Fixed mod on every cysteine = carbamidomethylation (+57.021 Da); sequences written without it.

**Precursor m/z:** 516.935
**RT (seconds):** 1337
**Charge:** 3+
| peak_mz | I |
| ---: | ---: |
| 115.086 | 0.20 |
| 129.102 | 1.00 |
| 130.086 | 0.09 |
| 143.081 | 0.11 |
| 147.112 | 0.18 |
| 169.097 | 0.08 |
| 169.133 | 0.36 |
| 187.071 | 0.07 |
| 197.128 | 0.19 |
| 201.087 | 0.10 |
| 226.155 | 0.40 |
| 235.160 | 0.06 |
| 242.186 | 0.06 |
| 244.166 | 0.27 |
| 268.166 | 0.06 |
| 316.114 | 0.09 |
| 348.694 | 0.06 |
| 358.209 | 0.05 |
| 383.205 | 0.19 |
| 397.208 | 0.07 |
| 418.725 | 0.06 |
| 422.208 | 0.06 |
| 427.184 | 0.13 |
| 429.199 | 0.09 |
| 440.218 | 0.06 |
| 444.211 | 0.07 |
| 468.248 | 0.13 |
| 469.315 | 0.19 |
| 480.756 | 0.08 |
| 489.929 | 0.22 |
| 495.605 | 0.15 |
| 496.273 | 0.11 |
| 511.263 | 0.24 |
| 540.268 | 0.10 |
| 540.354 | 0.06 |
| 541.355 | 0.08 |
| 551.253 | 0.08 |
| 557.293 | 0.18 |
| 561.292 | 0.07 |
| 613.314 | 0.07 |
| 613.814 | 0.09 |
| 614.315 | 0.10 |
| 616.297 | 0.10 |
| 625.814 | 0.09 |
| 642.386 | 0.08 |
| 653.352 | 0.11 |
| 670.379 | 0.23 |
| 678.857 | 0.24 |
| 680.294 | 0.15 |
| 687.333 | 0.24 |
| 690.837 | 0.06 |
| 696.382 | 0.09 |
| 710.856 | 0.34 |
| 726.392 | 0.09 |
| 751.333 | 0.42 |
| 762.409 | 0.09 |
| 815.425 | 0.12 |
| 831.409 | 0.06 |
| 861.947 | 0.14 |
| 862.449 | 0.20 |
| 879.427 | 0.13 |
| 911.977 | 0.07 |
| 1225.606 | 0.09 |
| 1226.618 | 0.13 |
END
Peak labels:
147.112 y1 +K
422.208 y4 +M(ox)GA
551.253 y5 +E
680.294 y6 +E
751.333 y7 +A
879.427 y8 +K
440.218 y8 2+
710.856 y13 2+
444.211 b4
557.293 b5 +L
670.379 b6 +L
129.102 y1-H2O
130.086 y1-NH3
358.209 y4-CH4SO
616.297 y6-CH4SO
687.333 y7-CH4SO
815.425 y8-CH4SO
678.857 y13-CH4SO 2+
169.097 b2-NH3
427.184 b4-NH3
540.268 b5-NH3
653.352 b6-NH3
642.386 a6
495.605 parent-CH4SO 3+
511.263 parent-NH3 3+
316.114 int. GEE
429.199 int. GEEL
Putative peptide: KGEELLKAEEM(ox)GAK
ID confidence: firm, 99%
Other possibilities: none
Elemental formula: C65H113N17O24S
Theoretical neutral mass: 1547.7865 Da
Share of listed intensity explained: 51%
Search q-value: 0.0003
From protein: Remorin (DBP, O80837)
Position in protein: 162-175
Species: Arabidopsis thaliana
Measured neutral mass: 1547.783 Da

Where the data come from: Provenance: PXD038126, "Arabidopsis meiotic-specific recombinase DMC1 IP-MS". The sample was taken from Arabidopsis thaliana. The digest was prepared with trypsin. Run on Orbitrap Fusion Lumos, fragmented with HCD.